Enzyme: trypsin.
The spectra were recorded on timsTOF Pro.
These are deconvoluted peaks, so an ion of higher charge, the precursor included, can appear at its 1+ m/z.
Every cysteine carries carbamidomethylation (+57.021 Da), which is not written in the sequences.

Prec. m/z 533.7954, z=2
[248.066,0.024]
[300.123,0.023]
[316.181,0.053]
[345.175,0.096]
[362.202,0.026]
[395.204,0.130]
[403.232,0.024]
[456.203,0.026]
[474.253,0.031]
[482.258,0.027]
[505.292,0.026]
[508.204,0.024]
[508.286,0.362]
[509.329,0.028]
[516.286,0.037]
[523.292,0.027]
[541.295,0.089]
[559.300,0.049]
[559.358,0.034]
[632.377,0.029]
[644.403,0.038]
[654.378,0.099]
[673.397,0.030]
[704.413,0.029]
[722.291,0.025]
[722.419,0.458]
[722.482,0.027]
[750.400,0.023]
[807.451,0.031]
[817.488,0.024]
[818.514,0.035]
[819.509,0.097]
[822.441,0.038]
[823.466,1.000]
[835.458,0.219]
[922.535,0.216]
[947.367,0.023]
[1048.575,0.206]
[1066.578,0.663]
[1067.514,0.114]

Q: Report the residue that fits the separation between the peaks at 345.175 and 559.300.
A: The gap amounts to 214.125; the matching residue is lysine (K) with hydroxyisobutyrylation at residue mass 214.132.

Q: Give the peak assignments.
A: y6+ at 823.47, y5+ at 722.42, y4+ at 508.29, b7+ at 835.46, y7+ at 922.54, y3+ at 395.20, b6-H2O+ at 654.38, b4+ at 345.18, b5-H2O+ at 541.30, b5+ at 559.30, y8++ at 505.29, y6-H2O++ at 403.23

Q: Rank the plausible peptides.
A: GSVTK[hydroxyisobutyryl]IYGR
P(correct): 90%
Competing matches: none found

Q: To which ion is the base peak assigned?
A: The peak at m/z 823.466 belongs to y6+, i.e. the last 6 residues (TKIYGR), charge 1+.

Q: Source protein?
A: RNA 3'-terminal phosphate cyclase (RtcA, Q9D7H3), residues 187 to 195.

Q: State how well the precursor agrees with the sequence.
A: Calculation gives m/z 533.7982, hence an error of -5.3 ppm.